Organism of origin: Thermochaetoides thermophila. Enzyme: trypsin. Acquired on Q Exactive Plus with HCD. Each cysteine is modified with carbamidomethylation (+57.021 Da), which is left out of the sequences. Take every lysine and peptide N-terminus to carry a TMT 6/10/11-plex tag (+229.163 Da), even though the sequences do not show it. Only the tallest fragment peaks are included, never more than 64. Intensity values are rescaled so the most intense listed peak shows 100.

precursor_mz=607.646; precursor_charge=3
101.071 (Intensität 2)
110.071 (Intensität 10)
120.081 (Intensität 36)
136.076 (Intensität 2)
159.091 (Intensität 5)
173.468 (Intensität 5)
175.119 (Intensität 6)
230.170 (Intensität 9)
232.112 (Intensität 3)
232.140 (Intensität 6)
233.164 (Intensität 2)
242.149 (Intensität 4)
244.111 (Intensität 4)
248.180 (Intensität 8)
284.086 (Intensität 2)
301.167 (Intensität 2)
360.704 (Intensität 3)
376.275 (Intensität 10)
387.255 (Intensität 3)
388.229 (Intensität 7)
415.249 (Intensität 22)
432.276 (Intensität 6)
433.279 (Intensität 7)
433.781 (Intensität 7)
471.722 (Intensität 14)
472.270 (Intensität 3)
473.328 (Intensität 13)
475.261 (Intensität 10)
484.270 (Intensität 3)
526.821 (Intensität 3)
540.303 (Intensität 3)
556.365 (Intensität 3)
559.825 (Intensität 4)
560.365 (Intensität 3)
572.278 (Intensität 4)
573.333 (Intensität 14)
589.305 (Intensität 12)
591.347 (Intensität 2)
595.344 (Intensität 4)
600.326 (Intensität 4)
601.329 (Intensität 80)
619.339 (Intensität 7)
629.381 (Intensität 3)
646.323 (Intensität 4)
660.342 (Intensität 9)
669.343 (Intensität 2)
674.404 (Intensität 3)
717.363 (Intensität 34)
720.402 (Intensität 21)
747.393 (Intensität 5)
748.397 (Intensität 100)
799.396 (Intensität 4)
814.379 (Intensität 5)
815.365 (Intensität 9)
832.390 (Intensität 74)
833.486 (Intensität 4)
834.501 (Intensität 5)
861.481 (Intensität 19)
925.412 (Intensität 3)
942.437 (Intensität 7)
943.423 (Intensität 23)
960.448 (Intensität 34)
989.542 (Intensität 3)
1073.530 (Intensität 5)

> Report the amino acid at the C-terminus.
Arginine, symbol R.

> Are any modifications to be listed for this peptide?
Yes, report deamidation on N8.

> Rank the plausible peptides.
GGAWFLQN(+0.98)GANSGVGR
Confidence: 0.99

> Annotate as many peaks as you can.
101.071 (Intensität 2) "immonium Q"
110.071 (Intensität 10) "?"
120.081 (Intensität 36) "immonium F"
136.076 (Intensität 2) "?"
159.091 (Intensität 5) "immonium W"
173.468 (Intensität 5) "?"
175.119 (Intensität 6) "y1"
230.170 (Intensität 9) "whole tag"
232.112 (Intensität 3) "?"
232.140 (Intensität 6) "y2"
233.164 (Intensität 2) "?"
242.149 (Intensität 4) "internal LQ"
244.111 (Intensität 4) "?"
248.180 (Intensität 8) "?"
284.086 (Intensität 2) "?"
301.167 (Intensität 2) "?"
360.704 (Intensität 3) "?"
376.275 (Intensität 10) "?"
387.255 (Intensität 3) "a3"
388.229 (Intensität 7) "y4"
415.249 (Intensität 22) "b3"
432.276 (Intensität 6) "?"
433.279 (Intensität 7) "?"
433.781 (Intensität 7) "?"
471.722 (Intensität 14) "y10-H2O^2"
472.270 (Intensität 3) "?"
473.328 (Intensität 13) "?"
475.261 (Intensität 10) "y5"
484.270 (Intensität 3) "?"
526.821 (Intensität 3) "?"
540.303 (Intensität 3) "?"
556.365 (Intensität 3) "?"
559.825 (Intensität 4) "?"
560.365 (Intensität 3) "?"
572.278 (Intensität 4) "y6-NH3"
573.333 (Intensität 14) "a4"
589.305 (Intensität 12) "y6"
591.347 (Intensität 2) "?"
595.344 (Intensität 4) "?"
600.326 (Intensität 4) "?"
601.329 (Intensität 80) "b4"
619.339 (Intensität 7) "?"
629.381 (Intensität 3) "?"
646.323 (Intensität 4) "?"
660.342 (Intensität 9) "y7"
669.343 (Intensität 2) "?"
674.404 (Intensität 3) "?"
717.363 (Intensität 34) "y8"
720.402 (Intensität 21) "a5"
747.393 (Intensität 5) "?"
748.397 (Intensität 100) "b5"
799.396 (Intensität 4) "?"
814.379 (Intensität 5) "y9-H2O"
815.365 (Intensität 9) "y9-NH3"
832.390 (Intensität 74) "y9"
833.486 (Intensität 4) "a6"
834.501 (Intensität 5) "?"
861.481 (Intensität 19) "b6"
925.412 (Intensität 3) "?"
942.437 (Intensität 7) "y10-H2O"
943.423 (Intensität 23) "y10-NH3"
960.448 (Intensität 34) "y10"
989.542 (Intensität 3) "b7"
1073.530 (Intensität 5) "y11"

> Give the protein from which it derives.
enoyl-[acyl-carrier-protein] reductase (CTHT_0013250, G0S1D9, Chaetomium thermophilum), residues 232 to 247.